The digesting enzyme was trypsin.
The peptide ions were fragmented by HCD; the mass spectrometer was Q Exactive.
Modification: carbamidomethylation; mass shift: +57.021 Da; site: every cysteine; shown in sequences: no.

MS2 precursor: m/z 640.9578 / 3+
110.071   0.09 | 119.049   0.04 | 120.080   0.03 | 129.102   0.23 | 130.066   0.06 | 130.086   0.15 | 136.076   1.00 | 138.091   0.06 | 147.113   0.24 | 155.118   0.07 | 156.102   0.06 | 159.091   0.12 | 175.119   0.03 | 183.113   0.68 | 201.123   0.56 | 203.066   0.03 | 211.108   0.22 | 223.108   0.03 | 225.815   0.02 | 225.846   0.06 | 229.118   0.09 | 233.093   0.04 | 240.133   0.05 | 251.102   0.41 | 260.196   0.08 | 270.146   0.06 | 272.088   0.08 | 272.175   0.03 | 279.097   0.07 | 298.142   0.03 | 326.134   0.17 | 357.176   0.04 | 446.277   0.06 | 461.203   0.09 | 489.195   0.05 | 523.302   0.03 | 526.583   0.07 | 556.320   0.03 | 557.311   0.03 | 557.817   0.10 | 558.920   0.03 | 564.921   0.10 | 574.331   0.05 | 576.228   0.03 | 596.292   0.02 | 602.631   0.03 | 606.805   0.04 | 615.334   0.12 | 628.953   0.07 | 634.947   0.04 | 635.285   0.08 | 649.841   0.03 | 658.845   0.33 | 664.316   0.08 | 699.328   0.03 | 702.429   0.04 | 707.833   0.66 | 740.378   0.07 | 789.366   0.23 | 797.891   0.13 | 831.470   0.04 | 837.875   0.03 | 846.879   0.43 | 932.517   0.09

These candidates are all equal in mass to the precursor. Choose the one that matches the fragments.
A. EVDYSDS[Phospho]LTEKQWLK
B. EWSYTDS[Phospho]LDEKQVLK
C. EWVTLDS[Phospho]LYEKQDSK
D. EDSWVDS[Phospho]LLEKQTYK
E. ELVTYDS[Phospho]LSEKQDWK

It's A: EVDYSDS[Phospho]LTEKQWLK. Matched b and y fragment ions: 14 for A, 2 for B, 1 for C, 2 for D and 1 for E.

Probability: 99%
Marked peaks: 147.113 -> y1, 260.196 -> y2, 446.277 -> y3, 574.331 -> y4, 702.429 -> y5, 831.470 -> y6, 932.517 -> y7, 523.302 -> y8(2+), 606.805 -> y9(2+), 664.316 -> y10(2+), 707.833 -> y11(2+), 789.366 -> y12(2+), 526.583 -> y12(3+), 846.879 -> y13(2+), 564.921 -> y13(3+), 229.118 -> b2, 129.102 -> y1-H2O, 130.086 -> y1-NH3, 556.320 -> y4-H2O, 557.311 -> y4-NH3, 557.817 -> y9-H3PO4(2+), 615.334 -> y10-H3PO4(2+), 658.845 -> y11-H3PO4(2+), 740.378 -> y12-H3PO4(2+), 797.891 -> y13-H3PO4(2+), 837.875 -> y13-H2O(2+), 211.108 -> b2-H2O, 326.134 -> b3-H2O, 489.195 -> b4-H2O, 576.228 -> b5-H2O, 201.123 -> a2, 635.285 -> precursor-NH3(3+), 203.066 -> SD internal, 223.108 -> YS-CO internal, 233.093 -> YS-H2O internal, 251.102 -> YS internal, 279.097 -> DY internal, 136.076 -> imm(Y), 159.091 -> imm(W)